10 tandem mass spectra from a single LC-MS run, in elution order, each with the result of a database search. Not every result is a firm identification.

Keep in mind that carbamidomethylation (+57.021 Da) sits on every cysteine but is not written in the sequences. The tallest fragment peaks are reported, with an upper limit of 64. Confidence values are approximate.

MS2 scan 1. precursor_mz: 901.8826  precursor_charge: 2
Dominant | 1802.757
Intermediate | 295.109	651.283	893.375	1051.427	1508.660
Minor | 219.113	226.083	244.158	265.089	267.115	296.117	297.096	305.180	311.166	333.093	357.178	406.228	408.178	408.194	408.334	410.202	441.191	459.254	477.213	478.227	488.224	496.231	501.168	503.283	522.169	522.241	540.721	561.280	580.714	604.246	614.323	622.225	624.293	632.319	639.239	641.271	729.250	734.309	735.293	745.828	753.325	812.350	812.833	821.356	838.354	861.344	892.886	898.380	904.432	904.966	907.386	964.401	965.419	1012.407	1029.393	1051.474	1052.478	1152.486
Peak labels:
- 267.115: a2
- 295.109: b2
- 305.180: y3
- 357.178: internal-INE
- 406.228: y4
- 408.194: b3
- 503.283: y5
- 522.241: b4
- 614.323: y6-H2O
- 632.319: y6
- 641.271: y12^2
- 651.283: b5
- 734.309: b6-H2O
- 735.293: b6-NH3
- 745.828: y14-H2O^2
- 821.356: b7-H2O
- 892.886: prec-H2O^2
- 893.375: prec-NH3^2
- 907.386: y8
- 964.401: y9
- 1051.427: y10
- 1152.486: y11
- 1508.660: y14
- 1802.757: prec
Candidates, best first:
#1 YMINETSGDCEPTSAK (firm, 99%)

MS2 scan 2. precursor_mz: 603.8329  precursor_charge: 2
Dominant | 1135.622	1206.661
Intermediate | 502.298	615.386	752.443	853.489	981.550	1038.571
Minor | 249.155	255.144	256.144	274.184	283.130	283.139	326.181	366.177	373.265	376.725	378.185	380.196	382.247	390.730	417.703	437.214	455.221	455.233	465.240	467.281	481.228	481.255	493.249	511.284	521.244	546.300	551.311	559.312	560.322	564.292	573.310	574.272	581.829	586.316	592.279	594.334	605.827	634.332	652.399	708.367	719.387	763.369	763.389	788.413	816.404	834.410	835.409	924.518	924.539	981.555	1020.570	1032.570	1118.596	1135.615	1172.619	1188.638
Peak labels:
- 255.144: a4
- 274.184: y2
- 283.139: b4
- 376.725: y6^2
- 380.196: internal-HLE
- 417.703: b9^2
- 437.214: b6-H2O
- 455.221: b6
- 502.298: y4
- 511.284: y10-NH3^2
- 521.244: internal-PGGATH
- 559.312: y11-H2O^2
- 564.292: a7
- 574.272: b7-H2O
- 592.279: b7
- 615.386: y5
- 752.443: y6
- 816.404: b9-H2O
- 834.410: b9
- 835.409: b9 13C
- 853.489: y7
- 924.518: y8
- 981.550: y9
- 1020.570: y10-H2O
- 1038.571: y10
- 1118.596: y11-NH3
- 1135.622: y11
- 1206.661: prec
Candidates, best first:
#1 APGGATHLEVVR (firm, 99%)

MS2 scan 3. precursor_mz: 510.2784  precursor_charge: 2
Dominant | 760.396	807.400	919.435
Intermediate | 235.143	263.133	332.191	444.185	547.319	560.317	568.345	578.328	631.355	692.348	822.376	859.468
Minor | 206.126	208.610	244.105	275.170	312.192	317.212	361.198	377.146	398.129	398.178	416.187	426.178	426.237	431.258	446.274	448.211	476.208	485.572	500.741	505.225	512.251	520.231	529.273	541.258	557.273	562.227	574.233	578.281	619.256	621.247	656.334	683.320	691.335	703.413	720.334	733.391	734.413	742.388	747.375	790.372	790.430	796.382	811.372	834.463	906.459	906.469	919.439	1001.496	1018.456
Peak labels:
- 275.170: y2
- 332.191: y3
- 431.258: y4
- 578.328: y5
- 790.372: y7-NH3
- 807.400: y7
- 906.469: y8
Candidates, best first:
#1 LVNDFVGQK (firm, 99%)

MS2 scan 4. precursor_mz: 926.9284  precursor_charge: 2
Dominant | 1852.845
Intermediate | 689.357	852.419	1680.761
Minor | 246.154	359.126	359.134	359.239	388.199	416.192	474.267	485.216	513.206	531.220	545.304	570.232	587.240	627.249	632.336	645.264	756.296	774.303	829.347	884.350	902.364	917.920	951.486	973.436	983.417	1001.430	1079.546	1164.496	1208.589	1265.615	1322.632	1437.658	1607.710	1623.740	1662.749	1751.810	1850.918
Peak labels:
- 246.154: y2
- 359.134: internal-GWD
- 359.239: y3
- 388.199: a4
- 416.192: b4
- 474.267: y4
- 513.206: b5-H2O
- 531.220: b5
- 545.304: y5
- 570.232: b6-H2O
- 627.249: b7-H2O
- 632.336: y6
- 645.264: b7
- 689.357: y7
- 756.296: b8-H2O
- 774.303: b8
- 852.419: y8
- 884.350: b9-H2O
- 902.364: b9
- 917.920: prec-H2O^2
- 951.486: y9
- 973.436: a10
- 983.417: b10-H2O
- 1001.430: b10
- 1079.546: y10
- 1164.496: b11
- 1208.589: y11
- 1265.615: y12
- 1322.632: y13
- 1437.658: y14
- 1607.710: b16
- 1623.740: y15
- 1662.749: y16-H2O
- 1680.761: y16
- 1751.810: y17
- 1852.845: prec
Candidates, best first:
#1 TAGWDGGEQVYGSADIAR (firm, 99%)

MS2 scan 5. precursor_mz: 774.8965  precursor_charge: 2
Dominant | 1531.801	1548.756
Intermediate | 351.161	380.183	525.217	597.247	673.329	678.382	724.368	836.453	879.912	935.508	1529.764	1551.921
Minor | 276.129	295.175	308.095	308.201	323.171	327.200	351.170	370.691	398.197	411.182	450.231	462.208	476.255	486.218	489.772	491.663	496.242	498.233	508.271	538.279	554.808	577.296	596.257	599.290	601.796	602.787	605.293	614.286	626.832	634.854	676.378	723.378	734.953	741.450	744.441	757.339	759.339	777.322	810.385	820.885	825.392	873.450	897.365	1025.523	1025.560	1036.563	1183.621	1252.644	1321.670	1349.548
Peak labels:
- 411.182: b4-NH3
- 538.279: y4
- 596.257: b6-H2O
- 597.247: b6-NH3
- 614.286: b6
- 723.378: y6
- 836.453: y7
- 935.508: y8
- 1321.670: y12
Candidates, best first:
#1 QVAEDAVLNAN[+0.9840]YIK (tentative, 40%)
#2 QVAEDAVLN[+0.9840]ANYIK (speculative, 15%)

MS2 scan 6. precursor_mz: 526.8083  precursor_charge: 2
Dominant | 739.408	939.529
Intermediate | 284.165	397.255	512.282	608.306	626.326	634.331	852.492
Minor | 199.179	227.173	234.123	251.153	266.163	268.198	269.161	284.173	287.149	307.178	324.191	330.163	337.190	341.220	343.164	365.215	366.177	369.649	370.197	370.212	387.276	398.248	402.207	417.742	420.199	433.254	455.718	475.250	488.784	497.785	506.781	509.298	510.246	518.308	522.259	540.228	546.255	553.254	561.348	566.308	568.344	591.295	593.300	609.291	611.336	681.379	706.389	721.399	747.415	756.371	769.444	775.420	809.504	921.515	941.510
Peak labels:
- 266.163: y2-H2O
- 284.173: y2
- 341.220: internal-LLN
- 366.177: internal-DLH
- 370.212: y6^2
- 397.255: y3
- 417.742: y7-H2O^2
- 512.282: y4
- 626.326: y5
- 721.399: y6-H2O
- 739.408: y6
- 769.444: b7
- 852.492: y7
- 921.515: y8-H2O
- 939.529: y8
Candidates, best first:
#1 ISLLNDLHK (firm, 99%)

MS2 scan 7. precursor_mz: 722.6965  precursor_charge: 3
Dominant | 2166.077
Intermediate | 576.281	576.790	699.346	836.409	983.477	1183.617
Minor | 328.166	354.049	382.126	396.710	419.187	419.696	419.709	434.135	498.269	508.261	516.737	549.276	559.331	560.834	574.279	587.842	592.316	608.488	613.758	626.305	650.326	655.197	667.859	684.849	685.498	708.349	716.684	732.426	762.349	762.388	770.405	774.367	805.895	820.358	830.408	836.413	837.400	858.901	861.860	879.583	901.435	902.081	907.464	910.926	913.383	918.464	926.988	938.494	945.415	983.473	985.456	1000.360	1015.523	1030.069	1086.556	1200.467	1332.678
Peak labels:
- 508.261: y9^2
- 559.331: y5
- 576.281: b11^2
- 592.316: y11^2
- 699.346: b7
- 716.684: prec-H2O^3
- 836.409: b8
- 901.435: y8-NH3
- 918.464: y8
- 983.473: b9
- 1015.523: y9
- 1086.556: y10
- 1183.617: y11
- 2166.077: prec
Candidates, best first:
#1 RPATSADHFPAPFPN[+0.9840]EIAAR (fair, 70%)

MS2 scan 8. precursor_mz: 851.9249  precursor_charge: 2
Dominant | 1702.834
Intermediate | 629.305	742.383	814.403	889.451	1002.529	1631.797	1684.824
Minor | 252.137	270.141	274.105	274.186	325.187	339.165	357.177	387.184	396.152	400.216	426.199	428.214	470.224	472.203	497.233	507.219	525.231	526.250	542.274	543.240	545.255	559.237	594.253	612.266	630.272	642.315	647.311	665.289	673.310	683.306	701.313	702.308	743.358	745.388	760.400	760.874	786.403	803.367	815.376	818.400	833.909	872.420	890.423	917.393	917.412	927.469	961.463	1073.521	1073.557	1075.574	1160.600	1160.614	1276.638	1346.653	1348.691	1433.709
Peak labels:
- 252.137: b3-H2O
- 270.141: b3
- 274.105: internal-SAD
- 274.186: y2
- 339.165: b4-H2O
- 357.177: b4
- 400.216: a5
- 428.214: b5
- 472.203: internal-PTSAD
- 525.231: b6-H2O
- 542.274: y5
- 543.240: b6
- 559.237: internal-PTSADS
- 612.266: b7-H2O
- 629.305: y6
- 630.272: b7
- 673.310: a8
- 683.306: b8-H2O
- 701.313: b8
- 742.383: y7
- 786.403: a9
- 814.403: b9
- 872.420: y8-NH3
- 889.451: y8
- 961.463: b10
- 1002.529: y9
- 1073.557: y10
- 1160.600: y11
- 1346.653: y13
- 1433.709: y14
- 1631.797: y16
- 1702.834: prec
Candidates, best first:
#1 APTSADSALFLSNGD[-18.0106]VR (fair, 75%)
#2 APTSADSALFLS[-18.0106]NGDVR (speculative, 10%)

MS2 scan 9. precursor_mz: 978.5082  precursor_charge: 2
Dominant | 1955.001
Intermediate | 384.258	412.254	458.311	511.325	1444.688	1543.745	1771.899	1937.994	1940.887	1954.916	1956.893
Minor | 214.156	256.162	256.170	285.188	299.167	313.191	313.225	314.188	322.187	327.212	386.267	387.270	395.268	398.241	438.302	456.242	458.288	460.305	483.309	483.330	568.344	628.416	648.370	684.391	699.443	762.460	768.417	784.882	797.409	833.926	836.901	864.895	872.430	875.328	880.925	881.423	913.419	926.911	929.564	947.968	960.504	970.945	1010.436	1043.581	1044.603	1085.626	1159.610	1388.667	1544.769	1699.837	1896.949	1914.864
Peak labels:
- 256.162: b3
- 313.191: b4
- 384.258: a5
- 387.270: y3
- 412.254: b5
- 458.311: y4
- 483.330: a6
- 511.325: b6
- 568.344: b7
- 628.416: y6
- 699.443: y7
- 913.419: b10
- 1010.436: b11-H2O
- 1043.581: y10
- 1388.667: y13
- 1544.769: y15
- 1771.899: y18
Candidates, best first:
#1 ALAGVVGDN[+0.9840]DDQTAGIAIVR (tentative, 45%)
#2 ALAGVVGDNDDQTAGIAIVR with an M+1 precursor (speculative, 20%)
#3 ALAGVVGDNDDQ[+0.9840]TAGIAIVR (speculative, 10%)

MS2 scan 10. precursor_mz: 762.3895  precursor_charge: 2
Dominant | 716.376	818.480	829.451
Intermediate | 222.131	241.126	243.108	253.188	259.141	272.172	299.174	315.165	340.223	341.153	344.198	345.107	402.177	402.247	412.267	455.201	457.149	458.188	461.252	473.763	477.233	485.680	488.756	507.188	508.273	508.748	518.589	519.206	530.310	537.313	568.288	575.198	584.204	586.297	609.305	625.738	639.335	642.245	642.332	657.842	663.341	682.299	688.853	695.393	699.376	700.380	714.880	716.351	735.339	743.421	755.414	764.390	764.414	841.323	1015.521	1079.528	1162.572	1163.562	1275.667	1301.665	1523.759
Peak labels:
- 344.198: b3-H2O
- 477.233: b4
- 688.853: y13^2
- 818.480: y8
- 1162.572: y11
- 1275.667: y12
Candidates, best first:
#1 FTLDNN[+0.9840]PFLTAAAK (tentative, 40%)
#2 FTLDN[+0.9840]NPFLTAAAK (tentative, 40%)

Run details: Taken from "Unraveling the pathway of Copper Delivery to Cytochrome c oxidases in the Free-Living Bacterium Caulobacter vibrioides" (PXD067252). Species: Caulobacter vibrioides NA1000. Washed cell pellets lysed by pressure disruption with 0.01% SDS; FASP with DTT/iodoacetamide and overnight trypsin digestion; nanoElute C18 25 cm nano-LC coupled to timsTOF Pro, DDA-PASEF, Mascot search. The sample: strain: NA1000; material: whole cells. Proteins were subjected to digestion with trypsin. MS/MS acquired on timsTOF Pro.